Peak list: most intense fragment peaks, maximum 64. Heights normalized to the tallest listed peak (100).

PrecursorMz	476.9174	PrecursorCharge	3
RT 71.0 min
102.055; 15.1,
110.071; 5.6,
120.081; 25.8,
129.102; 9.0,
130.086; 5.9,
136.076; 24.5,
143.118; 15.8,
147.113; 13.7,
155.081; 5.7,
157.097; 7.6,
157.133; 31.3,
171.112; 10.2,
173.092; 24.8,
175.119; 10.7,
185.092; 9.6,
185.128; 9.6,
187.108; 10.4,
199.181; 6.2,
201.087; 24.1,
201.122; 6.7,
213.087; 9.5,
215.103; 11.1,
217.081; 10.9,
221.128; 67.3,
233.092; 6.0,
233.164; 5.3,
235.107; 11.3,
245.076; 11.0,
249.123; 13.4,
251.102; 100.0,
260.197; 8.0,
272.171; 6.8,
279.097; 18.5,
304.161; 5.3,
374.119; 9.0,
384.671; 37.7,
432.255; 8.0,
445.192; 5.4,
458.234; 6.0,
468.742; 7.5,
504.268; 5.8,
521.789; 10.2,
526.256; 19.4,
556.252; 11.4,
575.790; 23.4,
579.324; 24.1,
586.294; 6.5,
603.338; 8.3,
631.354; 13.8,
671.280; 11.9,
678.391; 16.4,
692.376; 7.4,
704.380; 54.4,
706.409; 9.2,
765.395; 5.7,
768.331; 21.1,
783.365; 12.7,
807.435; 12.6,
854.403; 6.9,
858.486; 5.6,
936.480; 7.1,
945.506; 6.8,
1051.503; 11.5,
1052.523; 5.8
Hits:
* AEVSPSNISFHLK (0.90)
PTMs: none | Calculated monoisotopic mass: 1427.7409 Da | Error: -7.3 ppm | Explained intensity: 18% | Backbone bonds with an ion: 7 of 12 | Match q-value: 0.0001 | Precursor neutral mass: 1427.730 Da | Stretches of unproven order: A1-E2, V3-S4, N7-I8, S9-H11
Fragment ions:
102.055  imm. E
110.071  imm. H
120.081  imm. F
129.102  y1-H2O
130.086  y1-NH3
147.113  y1
173.092  a2
201.087  b2
260.197  y2
521.789  y9^2
631.354  y5
858.486  y7
945.506  y8
Another precursor seems to contribute: DYVDEEVFKER (3+), giving y1 175.119, b2 279.097, y2 304.161, y3 432.255, y4 579.324, y5 678.391, y6 807.435, y7 936.480, y8 1051.503

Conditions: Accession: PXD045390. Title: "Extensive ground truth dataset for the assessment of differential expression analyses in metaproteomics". The digestion used trypsin. Fragment spectra were generated by HCD and measured on Orbitrap Exploris 480.